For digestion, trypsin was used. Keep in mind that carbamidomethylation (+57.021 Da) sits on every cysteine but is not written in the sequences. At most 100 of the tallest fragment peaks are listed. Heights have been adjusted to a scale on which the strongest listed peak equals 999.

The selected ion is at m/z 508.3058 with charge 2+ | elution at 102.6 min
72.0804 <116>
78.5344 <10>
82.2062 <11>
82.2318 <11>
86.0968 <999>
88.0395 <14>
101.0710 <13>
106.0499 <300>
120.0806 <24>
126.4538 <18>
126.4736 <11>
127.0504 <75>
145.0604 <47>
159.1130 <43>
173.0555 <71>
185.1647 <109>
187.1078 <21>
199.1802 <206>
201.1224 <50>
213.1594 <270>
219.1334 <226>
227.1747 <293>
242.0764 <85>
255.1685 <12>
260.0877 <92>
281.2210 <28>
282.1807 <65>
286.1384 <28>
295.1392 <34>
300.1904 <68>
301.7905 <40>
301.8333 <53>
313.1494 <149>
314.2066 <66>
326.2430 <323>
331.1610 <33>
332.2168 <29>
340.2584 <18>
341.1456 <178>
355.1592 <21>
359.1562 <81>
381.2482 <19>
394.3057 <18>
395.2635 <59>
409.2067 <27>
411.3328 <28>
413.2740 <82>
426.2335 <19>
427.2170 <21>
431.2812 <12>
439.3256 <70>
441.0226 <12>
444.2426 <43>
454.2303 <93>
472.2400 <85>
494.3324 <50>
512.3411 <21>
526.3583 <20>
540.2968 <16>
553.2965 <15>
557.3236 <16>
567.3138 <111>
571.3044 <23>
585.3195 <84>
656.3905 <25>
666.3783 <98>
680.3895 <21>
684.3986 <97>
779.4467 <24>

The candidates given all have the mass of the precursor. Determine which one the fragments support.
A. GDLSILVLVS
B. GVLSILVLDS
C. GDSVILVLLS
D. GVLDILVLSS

Option C.

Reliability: secure
Labelled peaks: imm(L/I) (86.0968); internal VIL (326.2430); y1 (106.0499); internal IL (227.1747); internal VI (213.1594); y2 (219.1334); internal IL-CO (199.1802); b4-H2O (341.1456); imm(V) (72.0804); b6-H2O (567.3138); internal VI-CO (185.1647); b7-H2O (666.3783); b7 (684.3986); b5-H2O (454.2303); b3 (260.0877); b3-H2O (242.0764); b5 (472.2400); b6 (585.3195); y4-H2O (413.2740); b4 (359.1562); b2 (173.0555); internal ILVL (439.3256); internal SVI (300.1904); y3-H2O (314.2066); internal SVI-H2O (282.1807); y2-H2O (201.1224); a2 (145.0604); a5 (444.2426); internal SV-CO (159.1130); a4 (331.1610); y3 (332.2168); internal SV (187.1078); y5-H2O (526.3583); y1-H2O (88.0395); y4 (431.2812)